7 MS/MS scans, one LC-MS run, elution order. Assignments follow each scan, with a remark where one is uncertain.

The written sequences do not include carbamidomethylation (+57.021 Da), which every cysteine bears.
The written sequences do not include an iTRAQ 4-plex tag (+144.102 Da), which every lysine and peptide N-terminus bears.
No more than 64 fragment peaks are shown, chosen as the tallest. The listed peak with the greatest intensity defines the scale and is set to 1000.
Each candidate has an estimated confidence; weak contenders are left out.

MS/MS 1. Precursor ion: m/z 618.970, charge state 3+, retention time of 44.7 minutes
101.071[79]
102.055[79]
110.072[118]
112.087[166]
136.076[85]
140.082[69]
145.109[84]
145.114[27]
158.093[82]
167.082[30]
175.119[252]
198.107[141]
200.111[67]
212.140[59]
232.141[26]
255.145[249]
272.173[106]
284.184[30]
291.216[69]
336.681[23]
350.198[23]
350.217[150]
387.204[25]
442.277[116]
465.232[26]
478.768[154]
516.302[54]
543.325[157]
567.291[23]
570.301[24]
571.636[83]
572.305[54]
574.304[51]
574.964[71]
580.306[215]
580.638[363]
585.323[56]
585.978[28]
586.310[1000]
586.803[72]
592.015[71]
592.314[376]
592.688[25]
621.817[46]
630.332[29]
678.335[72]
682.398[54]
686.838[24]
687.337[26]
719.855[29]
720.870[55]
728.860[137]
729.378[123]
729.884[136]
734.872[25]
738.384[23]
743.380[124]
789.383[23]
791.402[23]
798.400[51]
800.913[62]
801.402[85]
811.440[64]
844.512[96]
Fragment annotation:
y1 +R: 175.119
y2 +P: 272.173
y4 +GL: 442.277
y5 +T: 543.325
y6^2+ +R: 350.217
y8^2+ +QE: 478.768
y10^2+ +SE: 586.803
b3 +RTN: 516.302
y1-NH3: 158.093
y2-NH3: 255.145
y6-NH3: 682.398
y7-NH3: 811.440
y12-H3PO4^2+: 678.335
y13-H3PO4^2+: 728.860
b4-H3PO4: 585.323
b5-H3PO4^2+: 336.681
b6-H3PO4: 801.402
b7-H3PO4^2+: 465.232
b11-H3PO4^2+: 686.838
b12-H3PO4^2+: 743.380
parent-H3PO4^3+: 586.310
immonium Q: 101.071
immonium E: 102.055
immonium R-NH3: 112.087
intact tag: 145.109
b11-H3PO4^2+ 13C: 687.337
Ranking:
1. RTNS[+79.9663]SEQERTGLPR: 0.90
2. RTNSS[+79.9663]EQERTGLPR: 0.10

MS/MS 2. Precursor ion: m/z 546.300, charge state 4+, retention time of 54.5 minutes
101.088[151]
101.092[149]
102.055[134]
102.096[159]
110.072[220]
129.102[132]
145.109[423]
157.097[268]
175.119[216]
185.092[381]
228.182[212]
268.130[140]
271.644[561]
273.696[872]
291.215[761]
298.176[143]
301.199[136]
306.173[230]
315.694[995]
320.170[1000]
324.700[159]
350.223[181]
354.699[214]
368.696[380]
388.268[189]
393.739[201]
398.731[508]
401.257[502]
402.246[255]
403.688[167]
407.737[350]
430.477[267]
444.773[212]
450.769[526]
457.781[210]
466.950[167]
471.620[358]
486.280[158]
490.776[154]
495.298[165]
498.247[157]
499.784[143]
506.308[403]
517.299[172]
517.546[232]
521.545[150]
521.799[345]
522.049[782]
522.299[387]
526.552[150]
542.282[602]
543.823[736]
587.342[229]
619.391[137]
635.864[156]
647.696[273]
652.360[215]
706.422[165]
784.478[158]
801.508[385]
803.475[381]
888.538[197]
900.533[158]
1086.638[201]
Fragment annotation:
y1 +K: 291.215
y6: 801.508
y6^2+: 401.257
y7 +S: 888.538
y7^2+: 444.773
y8^2+ +T: 495.298
y9 +P: 1086.638
y9^2+: 543.823
y10^2+ +S: 587.342
y11^2+ +P: 635.864
y6-NH3: 784.478
b4-H3PO4^2+: 315.694
b6-H3PO4^2+: 407.737
b8-H3PO4^2+: 499.784
parent-H3PO4^4+: 521.799
intact tag: 145.109
parent-H3PO4^4+ 13C: 522.049
parent-H3PO4^4+ 13C2: 522.299
Ranking:
1. SGKS[+79.9663]PSPSPTSPGSLRK: 0.55
2. SGKSPS[+79.9663]PSPTSPGSLRK: 0.15
3. S[+79.9663]GKSPSPSPTSPGSLRK: 0.15

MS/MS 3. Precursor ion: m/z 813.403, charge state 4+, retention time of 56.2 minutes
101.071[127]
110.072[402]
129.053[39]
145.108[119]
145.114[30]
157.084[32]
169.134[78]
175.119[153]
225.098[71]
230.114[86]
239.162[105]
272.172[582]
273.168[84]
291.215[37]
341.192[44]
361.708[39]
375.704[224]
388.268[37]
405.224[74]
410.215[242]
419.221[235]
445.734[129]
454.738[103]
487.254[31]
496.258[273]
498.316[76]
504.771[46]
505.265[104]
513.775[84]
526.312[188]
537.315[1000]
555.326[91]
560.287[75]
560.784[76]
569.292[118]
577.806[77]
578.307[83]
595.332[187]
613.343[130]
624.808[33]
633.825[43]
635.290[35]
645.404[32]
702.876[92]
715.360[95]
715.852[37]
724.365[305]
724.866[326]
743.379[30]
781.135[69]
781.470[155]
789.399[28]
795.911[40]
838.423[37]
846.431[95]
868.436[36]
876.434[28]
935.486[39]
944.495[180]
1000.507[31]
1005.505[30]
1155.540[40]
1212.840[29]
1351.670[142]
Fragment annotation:
y1 +R: 175.119
y2 +P: 272.172
y5 +PVS[+79.9663]: 635.290
b1 +Q: 273.168
b4 +GPV: 526.312
b5 +S: 613.343
b6^2+ +H: 375.704
b7^2+ +S: 419.221
b8^2+ +A: 454.738
b9^2+ +T: 505.265
b10^2+ +Q: 569.292
y3-H3PO4: 341.192
y5-H3PO4: 537.315
y7-H3PO4: 789.399
y8-H3PO4: 876.434
y11-H3PO4^2+: 702.876
y13-H3PO4^2+: 795.911
y14-H3PO4^2+: 846.431
y16-H3PO4^2+: 944.495
b3-NH3: 410.215
b5-H2O: 595.332
b8-H2O^2+: 445.734
b9-H2O^2+: 496.258
b10-H2O^2+: 560.287
b10-NH3^2+: 560.784
b11-NH3^2+: 624.808
a4: 498.316
internal SH: 225.098
internal TQ: 230.114
immonium Q: 101.071
immonium H: 110.072
intact tag: 145.108
Ranking:
1. QGPVSHSATQQPVTADKQQSHDPVS[+79.9663]PR: 0.99

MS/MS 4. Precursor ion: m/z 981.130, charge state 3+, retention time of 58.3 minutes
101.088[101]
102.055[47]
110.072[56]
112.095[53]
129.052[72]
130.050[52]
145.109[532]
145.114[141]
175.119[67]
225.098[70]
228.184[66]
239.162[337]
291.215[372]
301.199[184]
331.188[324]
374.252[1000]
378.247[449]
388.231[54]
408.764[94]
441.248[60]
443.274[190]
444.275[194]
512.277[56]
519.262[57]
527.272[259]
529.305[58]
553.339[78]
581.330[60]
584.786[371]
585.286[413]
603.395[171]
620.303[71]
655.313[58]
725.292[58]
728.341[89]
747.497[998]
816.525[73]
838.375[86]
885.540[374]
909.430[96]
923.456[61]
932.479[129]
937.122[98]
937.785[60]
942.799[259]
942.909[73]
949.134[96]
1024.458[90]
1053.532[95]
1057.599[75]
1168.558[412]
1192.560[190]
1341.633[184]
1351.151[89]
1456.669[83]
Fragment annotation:
y1 +K: 291.215
y2 +S: 378.247
y4 +PK: 747.497
y4^2+: 374.252
b1 +W: 331.188
b2 +L: 444.275
b3 +H: 581.330
b6^2+ +SGR: 441.248
b8 +GD: 1053.532
b8^2+: 527.272
b9 +D: 1168.558
b9^2+: 584.786
b10^2+ +A: 620.303
b12^2+ +SE: 728.341
y5-H3PO4: 816.525
y5-H3PO4^2+: 408.764
b11-NH3^2+: 655.313
a3: 553.339
internal HS: 225.098
immonium E: 102.055
immonium H: 110.072
intact tag: 145.109
b9^2+ 13C: 585.286
Ranking:
1. WLHSGRGDDASEEGQNGSS[+79.9663]PKSK: 0.98

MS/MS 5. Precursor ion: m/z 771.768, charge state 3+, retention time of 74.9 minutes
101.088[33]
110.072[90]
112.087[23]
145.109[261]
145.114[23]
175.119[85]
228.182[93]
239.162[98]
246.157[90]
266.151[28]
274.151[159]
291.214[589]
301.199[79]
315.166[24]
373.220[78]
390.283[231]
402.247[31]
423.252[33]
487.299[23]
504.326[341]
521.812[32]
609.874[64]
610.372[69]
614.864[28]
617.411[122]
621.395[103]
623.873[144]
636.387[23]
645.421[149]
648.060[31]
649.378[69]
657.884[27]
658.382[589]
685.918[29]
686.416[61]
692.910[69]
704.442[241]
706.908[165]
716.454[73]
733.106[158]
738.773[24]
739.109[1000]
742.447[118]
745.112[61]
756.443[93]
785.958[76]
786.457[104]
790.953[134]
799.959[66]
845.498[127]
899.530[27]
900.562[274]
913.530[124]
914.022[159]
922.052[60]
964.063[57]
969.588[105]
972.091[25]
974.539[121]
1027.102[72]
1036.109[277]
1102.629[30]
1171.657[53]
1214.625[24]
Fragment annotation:
y1 +K: 291.214
y2 +V: 390.283
y3 +N: 504.326
y4 +I: 617.411
y5 +S: 704.442
y7 +PV: 900.562
b1 +E: 274.151
b2 +V: 373.220
b3 +K: 645.421
b4 +A: 716.454
b5 +E: 845.498
b5^2+: 423.252
b6 +E: 974.539
b7^2+ +K: 623.873
y3-NH3: 487.299
y8-H3PO4: 969.588
y9-H3PO4^2+: 621.395
y10-H3PO4^2+: 685.918
y12-H3PO4^2+: 785.958
y13-H3PO4^2+: 922.052
b7-H2O^2+: 614.864
b8-H3PO4^2+: 658.382
b9-H3PO4^2+: 706.908
b10-H3PO4^2+: 756.443
b11-H3PO4^2+: 799.959
b13-H3PO4^2+: 913.530
a1: 246.157
parent-H3PO4^3+: 739.109
internal SIN: 315.166
internal EK: 402.247
intact tag: 145.109
y12-H3PO4^2+ 13C: 786.457
Ranking:
1. EVKAEEKS[+79.9663]PVSINVK: 0.99

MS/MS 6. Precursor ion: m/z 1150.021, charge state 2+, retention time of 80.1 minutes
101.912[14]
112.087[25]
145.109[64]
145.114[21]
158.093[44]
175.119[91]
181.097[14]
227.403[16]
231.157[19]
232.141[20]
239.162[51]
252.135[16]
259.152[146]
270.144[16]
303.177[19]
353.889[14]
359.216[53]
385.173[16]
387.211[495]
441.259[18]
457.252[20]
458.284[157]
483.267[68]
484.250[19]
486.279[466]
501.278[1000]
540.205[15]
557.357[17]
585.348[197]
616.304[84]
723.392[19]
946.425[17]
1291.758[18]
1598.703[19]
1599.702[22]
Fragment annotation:
y1 +R: 175.119
y2 +G: 232.141
y3 +A: 303.177
y5 +PT: 501.278
y6 +D: 616.304
y9 +NTD: 946.425
b1 +N: 259.152
b2 +Q: 387.211
b3 +V: 486.279
b4 +V: 585.348
y1-NH3: 158.093
y5-H2O: 483.267
y5-NH3: 484.250
a1: 231.157
a2: 359.216
a3: 458.284
a4: 557.357
internal PTA-H2O: 252.135
internal PTA: 270.144
internal DPTA: 385.173
immonium R-NH3: 112.087
intact tag: 145.109
Ranking:
1. NQVVS[+79.9663]STNGELNTDDPTAGR: 0.45
2. NQVVSS[+79.9663]TNGELNTDDPTAGR: 0.35
3. NQVVSST[+79.9663]NGELNTDDPTAGR: 0.20

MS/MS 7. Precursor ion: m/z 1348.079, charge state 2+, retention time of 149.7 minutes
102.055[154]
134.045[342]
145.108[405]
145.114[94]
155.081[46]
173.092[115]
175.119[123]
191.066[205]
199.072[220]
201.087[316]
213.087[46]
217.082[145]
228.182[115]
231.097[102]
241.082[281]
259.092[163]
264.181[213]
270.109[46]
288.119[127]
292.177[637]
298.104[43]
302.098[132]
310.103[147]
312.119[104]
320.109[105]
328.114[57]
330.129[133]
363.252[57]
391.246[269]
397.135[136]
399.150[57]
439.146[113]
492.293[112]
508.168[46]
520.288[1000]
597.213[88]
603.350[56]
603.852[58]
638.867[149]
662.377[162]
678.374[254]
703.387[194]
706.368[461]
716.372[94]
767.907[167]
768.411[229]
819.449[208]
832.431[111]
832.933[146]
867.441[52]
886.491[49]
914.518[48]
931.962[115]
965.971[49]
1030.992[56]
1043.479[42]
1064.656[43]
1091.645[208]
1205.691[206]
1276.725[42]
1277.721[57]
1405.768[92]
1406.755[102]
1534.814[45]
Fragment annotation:
y1 +D: 134.045
y2 +G: 191.066
y3 +E: 320.109
b1 +F: 292.177
b2 +V: 391.246
b3 +E: 520.288
b4 +W: 706.368
b5 +L: 819.449
b6 +K: 1091.645
b7 +N: 1205.691
b8 +A: 1276.725
b9 +E: 1405.768
b10 +E: 1534.814
b10^2+: 767.907
b11^2+ +E: 832.431
y3-H2O: 302.098
a1: 264.181
a2: 363.252
a3: 492.293
a4: 678.374
internal AE-CO: 173.092
internal ES-H2O: 199.072
internal AE: 201.087
internal ES: 217.082
internal EE-CO: 231.097
internal EE-H2O: 241.082
internal EE: 259.092
internal SEA-H2O: 270.109
internal SEA: 288.119
internal AEE-H2O: 312.119
internal AEE: 330.129
immonium E: 102.055
intact tag: 145.108
b10^2+ 13C: 768.411
b11^2+ 13C: 832.933
b8 13C: 1277.721
Ranking:
1. FVEWLKNAEEES[+79.9663]ESEAEEGD: 0.55
2. FVEWLKNAEEESES[+79.9663]EAEEGD: 0.45

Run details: The sample was obtained from Mus musculus. enzyme=trypsin. Mass spectrometer used: Q Exactive.